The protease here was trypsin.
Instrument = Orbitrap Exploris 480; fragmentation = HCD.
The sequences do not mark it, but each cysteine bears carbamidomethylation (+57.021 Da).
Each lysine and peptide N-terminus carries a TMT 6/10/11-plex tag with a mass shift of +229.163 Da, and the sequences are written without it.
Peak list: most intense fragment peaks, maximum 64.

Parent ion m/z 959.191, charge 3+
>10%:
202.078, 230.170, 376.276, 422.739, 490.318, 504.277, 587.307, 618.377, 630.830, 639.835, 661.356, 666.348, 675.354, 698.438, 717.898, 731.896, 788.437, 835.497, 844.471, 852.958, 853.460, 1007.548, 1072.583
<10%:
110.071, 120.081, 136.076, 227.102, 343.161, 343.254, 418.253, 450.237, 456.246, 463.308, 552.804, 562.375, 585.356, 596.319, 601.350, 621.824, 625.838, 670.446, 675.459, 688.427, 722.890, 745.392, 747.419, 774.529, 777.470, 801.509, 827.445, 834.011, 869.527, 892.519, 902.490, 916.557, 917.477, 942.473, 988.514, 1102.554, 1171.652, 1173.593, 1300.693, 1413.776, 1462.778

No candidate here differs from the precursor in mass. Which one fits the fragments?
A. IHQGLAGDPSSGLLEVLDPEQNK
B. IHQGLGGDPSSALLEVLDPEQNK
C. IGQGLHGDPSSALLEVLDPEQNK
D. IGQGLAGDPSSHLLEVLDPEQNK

IGQGLHGDPSSALLEVLDPEQNK, choice C.

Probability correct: 99%
Fragment annotation: 376.276: y1; 490.318: y2; 618.377: y3; 747.419: y4; 844.471: y5; 422.739: y5²⁺; 1072.583: y7; 1171.652: y8; 1300.693: y9; 1413.776: y10; 343.254: b1; 585.356: b4; 698.438: b5; 835.497: b6; 418.253: b6²⁺; 892.519: b7; 1007.548: b8; 504.277: b8²⁺; 552.804: b9²⁺; 596.319: b10²⁺; 639.835: b11²⁺; 675.354: b12²⁺; 1462.778: b13; 731.896: b13²⁺; 788.437: b14²⁺; 852.958: b15²⁺; 902.490: b16²⁺; 601.350: y3-NH3; 827.445: y5-NH3; 942.473: y6-NH3; 630.830: b11-H2O²⁺; 666.348: b12-H2O²⁺; 722.890: b13-H2O²⁺; 670.446: a5; 227.102: int(PE); 343.161: int(PSSA); 456.246: int(PSSAL); 110.071: Imm-H; 230.170: tag ion; 853.460: b15²⁺ 13C